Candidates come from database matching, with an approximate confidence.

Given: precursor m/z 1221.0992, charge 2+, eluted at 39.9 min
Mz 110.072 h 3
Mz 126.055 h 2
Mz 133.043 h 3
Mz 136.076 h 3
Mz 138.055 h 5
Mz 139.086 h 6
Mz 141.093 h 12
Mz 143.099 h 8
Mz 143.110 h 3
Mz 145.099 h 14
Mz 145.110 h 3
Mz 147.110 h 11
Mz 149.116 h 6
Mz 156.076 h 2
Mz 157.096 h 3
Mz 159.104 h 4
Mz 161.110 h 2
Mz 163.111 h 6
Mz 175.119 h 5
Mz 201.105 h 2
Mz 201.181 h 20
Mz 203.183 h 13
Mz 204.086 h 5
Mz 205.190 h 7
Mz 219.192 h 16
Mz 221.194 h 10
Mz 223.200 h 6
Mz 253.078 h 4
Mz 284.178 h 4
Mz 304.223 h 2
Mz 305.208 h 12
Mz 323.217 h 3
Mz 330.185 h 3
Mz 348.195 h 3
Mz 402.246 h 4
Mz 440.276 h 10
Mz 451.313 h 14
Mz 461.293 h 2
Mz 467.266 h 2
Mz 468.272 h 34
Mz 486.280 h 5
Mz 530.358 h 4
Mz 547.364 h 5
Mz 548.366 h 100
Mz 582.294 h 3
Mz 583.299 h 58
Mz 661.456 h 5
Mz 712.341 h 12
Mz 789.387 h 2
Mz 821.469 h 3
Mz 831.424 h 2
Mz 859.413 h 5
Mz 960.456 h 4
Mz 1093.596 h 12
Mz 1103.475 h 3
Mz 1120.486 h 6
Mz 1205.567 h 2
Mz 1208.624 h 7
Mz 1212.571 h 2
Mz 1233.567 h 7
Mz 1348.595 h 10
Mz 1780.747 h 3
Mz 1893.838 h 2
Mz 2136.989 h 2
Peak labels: y1+ 451.313 | y2+ 548.366 | y3+ 661.456 | y4+ 821.469 | y7+ 1093.596 | y8+ 1208.624 | b1+ 468.272 | b2+ 583.299 | b3+ 712.341 | b4+ 859.413 | b5+ 960.456 | b6+ 1120.486 | b7+ 1233.567 | b8+ 1348.595 | b12+ 1780.747 | b13+ 1893.838 | y2-H2O+ 530.358 | b6-NH3+ 1103.475 | a1+ 440.276 | a7+ 1205.567 | prec-NH3++ 1212.571 | imm(C(cam)) 133.043 | imm(Y) 136.076
Best hit: (+304.21)-YN(+0.98)EFTC(+57.02)LN(+0.98)GSQC(+57.02)IPK(+304.21)
Match confidence: 0.99
PTMs: an iTRAQ 8-plex tag on the N-terminus, deamidation on N2, carbamidomethylation on C6, deamidation on N8, carbamidomethylation on C12 and an iTRAQ 8-plex tag on K15; Elemental formula: C92[13C]14H165N25[15N]2O34S2; Theoretical neutral mass: 2440.1864 Da; Precursor error: -1.0 ppm; Intensity explained: 57%; Cleavages seen: 12 of 14; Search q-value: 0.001; Source protein: Basement membrane-specific heparan sulfate proteoglycan core protein (C7M84_024880, A0A3R7MHL2); Location: 173-187; Species: Penaeus vannamei; Stretches of unproven order: G9-Q11

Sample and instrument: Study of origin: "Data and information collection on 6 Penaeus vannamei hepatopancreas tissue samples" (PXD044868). Material from Penaeus vannamei was analysed. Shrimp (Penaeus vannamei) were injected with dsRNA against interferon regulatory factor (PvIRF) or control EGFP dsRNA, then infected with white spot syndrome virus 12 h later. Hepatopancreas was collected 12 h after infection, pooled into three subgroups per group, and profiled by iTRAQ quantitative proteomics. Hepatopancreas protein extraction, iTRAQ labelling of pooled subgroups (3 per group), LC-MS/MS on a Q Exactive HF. Sample details: material: hepatopancreas; treatment: white spot syndrome virus infection; time: 12 h post infection. The digesting enzyme was trypsin. MS used: Q Exactive HF.